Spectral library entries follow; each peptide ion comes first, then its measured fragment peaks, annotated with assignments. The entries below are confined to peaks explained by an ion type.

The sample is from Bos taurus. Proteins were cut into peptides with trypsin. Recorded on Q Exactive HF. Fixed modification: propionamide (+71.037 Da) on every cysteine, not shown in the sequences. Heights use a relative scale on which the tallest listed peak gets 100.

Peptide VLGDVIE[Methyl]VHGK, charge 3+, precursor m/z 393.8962
84.082 (6) "imm K-NH3"
86.097 (100) "imm L/I"
110.072 (9) "imm H"
129.102 (7) "y1-H2O"
130.087 (5) "y1-NH3"
147.114 (9) "y1"
185.164 (45) "a2"
195.088 (4) "internal-HG"
204.135 (10) "y2"
213.160 (14) "b2"
272.124 (17) "internal-GDV"
286.140 (9) "internal-LGD"
341.192 (20) "y3"
348.707 (9) "y6 2+"
357.214 (7) "a4"
380.194 (4) "internal-E[Methyl]VH"
385.206 (9) "b4"
440.264 (11) "y4"
484.269 (5) "b5"
565.309 (4) "y5-H2O"
583.319 (28) "y5"
696.401 (29) "y6"
795.472 (7) "y7"
Reliability: good

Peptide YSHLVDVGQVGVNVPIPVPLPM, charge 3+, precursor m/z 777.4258
169.133 (10) "internal-VP-CO"
183.149 (13) "internal-PI-CO"
186.088 (3) "internal-GQ"
197.129 (13) "internal-VP"
211.144 (14) "internal-PI"
247.111 (100) "y2"
271.141 (3) "internal-GVN"
285.156 (2) "internal-VGQ"
294.182 (8) "internal-PVP"
308.197 (5) "internal-PIP"
370.206 (6) "internal-VGVN"
388.161 (4) "b3"
407.266 (20) "internal-VPIP"
457.248 (11) "y4"
500.248 (2) "b9 2+"
501.244 (4) "b4"
600.314 (5) "b5"
617.400 (6) "internal-PIPVPL"
653.371 (7) "y6"
684.855 (3) "b13 2+"
715.338 (5) "b6"
734.378 (6) "b14 2+"
814.414 (9) "b7"
863.513 (7) "y8"
871.434 (2) "b8"
999.491 (9) "b9"
1098.555 (9) "b10"
1155.580 (5) "b11"
1254.656 (4) "b12"
1351.671 (2) "b13-NH3"
1368.690 (5) "b13"
1450.740 (2) "b14-NH3"
1467.756 (9) "b14"
1677.894 (6) "b16"
Reliability: firm

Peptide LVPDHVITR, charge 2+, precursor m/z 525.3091
74.060 (1) "imm T"
86.097 (27) "imm L/I"
110.072 (5) "imm H"
175.119 (5) "y1"
185.093 (2) "internal-PD-CO"
185.165 (53) "a2"
187.144 (3) "internal-IT-CO"
213.088 (5) "internal-PD"
213.160 (12) "b2"
215.139 (2) "internal-IT"
276.167 (2) "y2"
313.193 (33) "y5 2+"
350.147 (6) "internal-PDH"
370.706 (10) "y6 2+"
389.251 (11) "y3"
410.227 (24) "y7-H2O 2+"
419.233 (100) "y7 2+"
449.216 (4) "internal-VPDH"
468.767 (5) "y8 2+"
488.319 (12) "y4"
562.296 (1) "b5"
625.377 (19) "y5"
740.403 (6) "y6"
837.457 (36) "y7"
Reliability: firm

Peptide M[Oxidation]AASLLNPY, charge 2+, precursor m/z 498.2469
70.066 (73) "imm P"
86.097 (19) "imm L/I"
87.056 (6) "imm N"
136.076 (3) "imm Y"
155.082 (2) "b2-CH4SO"
182.082 (3) "y1"
191.085 (7) "a2"
201.124 (2) "internal-SL"
212.104 (2) "internal-NP"
219.080 (14) "b2"
226.118 (2) "b3-CH4SO"
228.136 (1) "internal-LN"
261.125 (1) "y2-H2O"
262.123 (2) "a3"
279.134 (100) "y2"
290.117 (10) "b3"
313.150 (1) "b4-CH4SO"
341.220 (1) "internal-LLN"
376.149 (1) "y3-NH3"
377.149 (6) "b4"
393.176 (2) "y3"
462.238 (2) "a5"
472.221 (8) "b5-H2O"
490.234 (6) "b5"
539.321 (5) "b6-CH4SO"
575.324 (2) "a6"
585.304 (2) "b6-H2O"
603.312 (5) "b6"
717.362 (2) "b7"
Reliability: firm